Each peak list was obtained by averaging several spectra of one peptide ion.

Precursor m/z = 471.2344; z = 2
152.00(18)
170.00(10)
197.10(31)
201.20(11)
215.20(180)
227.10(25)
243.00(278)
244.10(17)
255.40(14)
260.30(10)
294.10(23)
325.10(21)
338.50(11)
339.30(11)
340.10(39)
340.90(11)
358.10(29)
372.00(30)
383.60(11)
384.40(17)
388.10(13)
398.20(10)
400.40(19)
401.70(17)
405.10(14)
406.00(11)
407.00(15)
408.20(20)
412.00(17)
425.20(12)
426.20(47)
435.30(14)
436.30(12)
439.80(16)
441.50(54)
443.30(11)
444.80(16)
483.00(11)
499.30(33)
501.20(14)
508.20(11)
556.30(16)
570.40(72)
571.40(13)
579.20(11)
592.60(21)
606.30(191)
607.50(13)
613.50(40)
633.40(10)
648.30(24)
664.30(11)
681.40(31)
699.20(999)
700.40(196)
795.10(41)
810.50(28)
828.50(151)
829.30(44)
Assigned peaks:
ion	m/z
y5	699.20
b2	243.00
a2	215.20
y6	828.50
y4	570.40
b6	795.10
y5-H2O	681.40
b3	372.00
b5	648.30
y2	294.10
y4 13C	571.40
Top candidate: LEEEFFK
Match probability: 0.99
Mods: none | Elemental formula: C45H64N8O14 | Monoisotopic mass: 940.4542 Da | Explained intensity: 60% | Backbone bonds with an ion: 5 of 6 | Source protein: Guanosine-diphosphatase (gdp1, Q9UT35) | Order taken from the database: E4-F5

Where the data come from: The sample originates from Schizosaccharomyces pombe. The data were collected using CID fragmentation. Fragment tolerance: 0.5 m/z.